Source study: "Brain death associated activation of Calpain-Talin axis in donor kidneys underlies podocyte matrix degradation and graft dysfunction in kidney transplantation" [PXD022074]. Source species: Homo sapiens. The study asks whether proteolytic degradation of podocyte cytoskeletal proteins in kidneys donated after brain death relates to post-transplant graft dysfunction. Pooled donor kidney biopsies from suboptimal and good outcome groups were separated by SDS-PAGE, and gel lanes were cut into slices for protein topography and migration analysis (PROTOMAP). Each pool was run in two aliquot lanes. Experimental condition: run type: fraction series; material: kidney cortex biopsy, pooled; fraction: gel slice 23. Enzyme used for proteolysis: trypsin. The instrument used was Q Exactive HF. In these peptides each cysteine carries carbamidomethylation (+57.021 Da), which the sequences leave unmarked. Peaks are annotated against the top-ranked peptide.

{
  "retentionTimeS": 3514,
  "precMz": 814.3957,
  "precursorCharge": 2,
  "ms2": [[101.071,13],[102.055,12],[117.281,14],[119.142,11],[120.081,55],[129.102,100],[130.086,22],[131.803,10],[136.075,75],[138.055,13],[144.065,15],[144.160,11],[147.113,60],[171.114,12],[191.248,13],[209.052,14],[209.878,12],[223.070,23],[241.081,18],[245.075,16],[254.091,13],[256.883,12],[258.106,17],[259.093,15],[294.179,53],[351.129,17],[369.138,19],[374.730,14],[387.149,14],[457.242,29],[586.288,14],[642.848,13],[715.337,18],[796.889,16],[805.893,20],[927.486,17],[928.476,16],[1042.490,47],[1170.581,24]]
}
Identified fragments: 101.071: immonium Q; 102.055: immonium E; 120.081: immonium F; 129.102: y(1)-H2O; 130.086: y(1)-NH3; 136.075: immonium Y; 144.065: a(1); 147.113: y(1); 241.081: b(2)-H2O; 259.093: b(2); 294.179: y(2); 369.138: b(3)-H2O; 387.149: b(3); 457.242: y(3); 586.288: b(5); 715.337: y(5); 805.893: precursor-NH3²⁺; 927.486: y(7); 1042.490: b(9)
What it could be:
1) (ac)-ESQAKDVIEEYFK [85%]
PTMs: acetylation on the N-terminus; Monoisotopic mass: 1626.7777 Da; Neutral mass: 1626.777 Da; Stretches of unproven order: E1-S2, A4-K5, V7-I8